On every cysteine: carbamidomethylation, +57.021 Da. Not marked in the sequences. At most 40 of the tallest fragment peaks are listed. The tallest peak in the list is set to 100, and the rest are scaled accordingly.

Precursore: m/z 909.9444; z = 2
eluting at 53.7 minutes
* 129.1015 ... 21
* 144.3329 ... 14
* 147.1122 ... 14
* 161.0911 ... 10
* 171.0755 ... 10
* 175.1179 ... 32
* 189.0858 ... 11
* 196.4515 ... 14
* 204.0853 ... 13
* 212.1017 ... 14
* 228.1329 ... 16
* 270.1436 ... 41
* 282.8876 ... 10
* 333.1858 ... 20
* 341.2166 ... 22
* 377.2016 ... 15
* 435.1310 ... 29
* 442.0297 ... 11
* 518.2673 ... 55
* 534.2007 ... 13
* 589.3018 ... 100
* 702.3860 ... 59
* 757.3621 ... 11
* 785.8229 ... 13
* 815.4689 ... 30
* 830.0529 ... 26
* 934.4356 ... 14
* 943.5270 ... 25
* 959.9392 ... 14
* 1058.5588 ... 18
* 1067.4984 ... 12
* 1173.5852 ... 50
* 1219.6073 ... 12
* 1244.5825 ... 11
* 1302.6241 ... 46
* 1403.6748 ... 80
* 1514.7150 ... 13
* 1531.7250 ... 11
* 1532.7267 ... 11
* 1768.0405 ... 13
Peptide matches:
- TSVQTEDDQLIAGQSAR	secure, 99%
Modifications: none
Calculated monoisotopic mass: 1817.8755 Da
Error: -0.7 ppm
Matched intensity: 67%
Cleavages seen: 13 of 16
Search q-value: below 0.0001
Residues whose order the peaks leave open: T1-S2, G13-Q14, S15-A16
Fragment annotation: 589.3018 y6+, 1403.6748 y13+, 702.3860 y7+, 518.2673 y5+, 1173.5852 y11+, 1302.6241 y12+, 270.1436 b3-H2O+, 175.1179 y1+, 815.4689 y8+, 943.5270 y9+, 333.1858 y3+, 1058.5588 y10+, 228.1329 int VQ, 757.3621 y14-H2O++, 1532.7267 y14+ isotope, 189.0858 b2+, 1531.7250 y14+, 171.0755 b2-H2O+, 161.0911 a2+

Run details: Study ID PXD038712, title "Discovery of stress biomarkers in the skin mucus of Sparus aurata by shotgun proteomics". Source species: Sparus aurata. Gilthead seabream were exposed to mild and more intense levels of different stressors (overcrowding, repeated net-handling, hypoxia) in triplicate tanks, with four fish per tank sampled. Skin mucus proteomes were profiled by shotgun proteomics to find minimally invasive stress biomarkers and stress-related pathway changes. Sample conditions: material: skin mucus; treatment: hypoxia. Enzyme used for proteolysis: trypsin. Data were collected on Q Exactive.